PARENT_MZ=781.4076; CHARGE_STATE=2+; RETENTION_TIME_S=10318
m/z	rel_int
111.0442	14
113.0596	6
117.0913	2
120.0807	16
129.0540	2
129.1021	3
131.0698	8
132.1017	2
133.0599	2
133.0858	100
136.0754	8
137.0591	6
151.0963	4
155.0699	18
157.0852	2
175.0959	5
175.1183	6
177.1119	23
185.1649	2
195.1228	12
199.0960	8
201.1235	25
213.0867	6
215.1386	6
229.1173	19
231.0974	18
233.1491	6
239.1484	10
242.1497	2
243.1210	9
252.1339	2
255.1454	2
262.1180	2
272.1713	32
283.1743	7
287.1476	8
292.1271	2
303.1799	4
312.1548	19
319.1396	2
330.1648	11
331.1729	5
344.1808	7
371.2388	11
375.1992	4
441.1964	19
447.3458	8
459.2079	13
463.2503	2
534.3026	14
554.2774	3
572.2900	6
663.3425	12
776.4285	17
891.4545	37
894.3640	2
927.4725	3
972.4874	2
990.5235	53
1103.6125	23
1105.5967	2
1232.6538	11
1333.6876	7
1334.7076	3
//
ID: DLTEIVDLEYVPR
Reliability: 0.99
Mods: none
Elemental formula: C70H112N16O24
Calculated mass: 1560.8035 Da
Error: -1.9 ppm
Cleavages seen: 11 of 12
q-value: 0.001
Measured neutral mass: 1560.801 Da
Marked peaks: 136.0754 imm Y, 175.1183 y1, 201.1235 a2, 213.0867 int(TE-H2O), 215.1386 int(LT), 229.1173 b2, 231.0974 int(TE), 255.1454 y2-NH3, 272.1713 y2, 312.1548 b3-H2O, 330.1648 b3, 344.1808 int(LTE), 371.2388 y3, 441.1964 b4-H2O, 459.2079 b4, 534.3026 y4, 554.2774 b5-H2O, 572.2900 b5, 663.3425 y5, 776.4285 y6, 891.4545 y7, 990.5235 y8, 1103.6125 y9, 1232.6538 y10, 1333.6876 y11

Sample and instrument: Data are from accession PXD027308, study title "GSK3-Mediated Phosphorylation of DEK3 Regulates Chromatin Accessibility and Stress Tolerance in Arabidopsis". Sample organism: Arabidopsis thaliana. Recorded for this sample: material: seedling nuclei; time: 10 days old; genotype: DEK3-GFP wild type; treatment: GFP immunoprecipitation; extract: anti-GFP pull-down of cross-linked nuclear extract. Protein cleavage by trypsin. The spectra come from Q Exactive, and fragmentation was by HCD.